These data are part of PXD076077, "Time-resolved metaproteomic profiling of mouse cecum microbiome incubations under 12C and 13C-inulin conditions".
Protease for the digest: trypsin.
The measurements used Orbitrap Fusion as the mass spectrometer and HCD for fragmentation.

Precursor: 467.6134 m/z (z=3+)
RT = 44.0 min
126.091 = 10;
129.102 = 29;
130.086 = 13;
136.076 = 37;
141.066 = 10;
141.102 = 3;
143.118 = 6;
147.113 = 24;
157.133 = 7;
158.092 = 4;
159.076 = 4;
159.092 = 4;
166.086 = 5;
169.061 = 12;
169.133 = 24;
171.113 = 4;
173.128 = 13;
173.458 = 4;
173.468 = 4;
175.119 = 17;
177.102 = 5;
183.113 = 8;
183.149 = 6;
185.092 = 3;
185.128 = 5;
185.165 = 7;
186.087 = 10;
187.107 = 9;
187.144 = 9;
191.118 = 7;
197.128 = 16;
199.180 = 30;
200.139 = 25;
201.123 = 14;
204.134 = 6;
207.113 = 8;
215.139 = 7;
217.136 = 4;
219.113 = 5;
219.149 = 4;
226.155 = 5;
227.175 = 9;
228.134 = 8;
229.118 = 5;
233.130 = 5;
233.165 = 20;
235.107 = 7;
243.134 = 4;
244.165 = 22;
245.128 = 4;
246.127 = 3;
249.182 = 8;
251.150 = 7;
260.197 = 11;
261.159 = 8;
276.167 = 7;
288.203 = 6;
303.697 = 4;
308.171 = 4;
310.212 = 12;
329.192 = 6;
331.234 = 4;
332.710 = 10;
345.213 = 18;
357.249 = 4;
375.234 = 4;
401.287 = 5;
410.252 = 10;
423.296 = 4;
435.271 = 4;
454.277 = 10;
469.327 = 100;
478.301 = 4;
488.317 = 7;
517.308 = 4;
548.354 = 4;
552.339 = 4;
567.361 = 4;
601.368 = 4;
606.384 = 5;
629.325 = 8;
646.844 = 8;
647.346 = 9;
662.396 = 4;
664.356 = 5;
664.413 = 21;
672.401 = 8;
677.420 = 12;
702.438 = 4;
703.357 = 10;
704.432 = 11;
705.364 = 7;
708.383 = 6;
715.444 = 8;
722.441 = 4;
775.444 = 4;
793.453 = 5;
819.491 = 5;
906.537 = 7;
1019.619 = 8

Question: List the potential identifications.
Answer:
#1 ANPVLLEPIGHLK (99%)

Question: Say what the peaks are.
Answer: 129.102 y1-H2O, 147.113 y1, 664.413 y6, 130.086 y1-NH3, 169.061 b2-NH3, 260.197 y2, 454.277 y4, 332.710 y6++, 186.087 b2, 1019.619 y9, 906.537 y8, 793.453 y7, 158.092 a2, 567.361 y5, 775.444 y7-H2O

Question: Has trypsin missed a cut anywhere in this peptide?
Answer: Zero missed sites.

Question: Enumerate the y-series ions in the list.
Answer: y1, y2, y4, y5, y6, y7, y8 and y9.

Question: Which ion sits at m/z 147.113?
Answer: The ion at m/z 147.113 is y1, corresponding to the last residue (K), charge 1+.